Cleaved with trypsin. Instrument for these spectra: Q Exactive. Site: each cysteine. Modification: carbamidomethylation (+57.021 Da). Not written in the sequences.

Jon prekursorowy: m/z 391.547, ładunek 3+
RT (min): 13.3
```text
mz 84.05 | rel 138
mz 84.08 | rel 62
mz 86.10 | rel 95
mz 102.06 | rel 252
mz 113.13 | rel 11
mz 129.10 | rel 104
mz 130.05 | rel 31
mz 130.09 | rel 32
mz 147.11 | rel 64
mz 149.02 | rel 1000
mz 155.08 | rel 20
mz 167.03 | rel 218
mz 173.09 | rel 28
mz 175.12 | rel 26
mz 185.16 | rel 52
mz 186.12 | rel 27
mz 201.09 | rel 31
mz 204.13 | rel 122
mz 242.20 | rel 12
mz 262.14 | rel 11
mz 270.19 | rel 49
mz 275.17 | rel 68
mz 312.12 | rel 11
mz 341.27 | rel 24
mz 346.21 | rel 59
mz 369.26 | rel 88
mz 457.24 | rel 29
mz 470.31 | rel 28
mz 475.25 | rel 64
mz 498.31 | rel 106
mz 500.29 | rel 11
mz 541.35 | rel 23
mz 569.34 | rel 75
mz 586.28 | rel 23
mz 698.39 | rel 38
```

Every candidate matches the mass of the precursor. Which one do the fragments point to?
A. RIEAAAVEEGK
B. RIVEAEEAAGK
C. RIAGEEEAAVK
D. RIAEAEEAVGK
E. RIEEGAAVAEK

RIVEAEEAAGK, candidate B.

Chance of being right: 99%
Assigned peaks:
147.11 → y1
204.13 → y2
275.17 → y3
346.21 → y4
475.25 → y5
270.19 → b2
369.26 → b3
498.31 → b4
569.34 → b5
698.39 → b6
129.10 → y1-H2O
130.09 → y1-NH3
186.12 → y2-H2O
457.24 → y5-H2O
586.28 → y6-H2O
242.20 → a2
341.27 → a3
470.31 → a4
541.35 → a5
84.05 → imm E-H2O
84.08 → imm K-NH3
86.10 → imm L/I
102.06 → imm E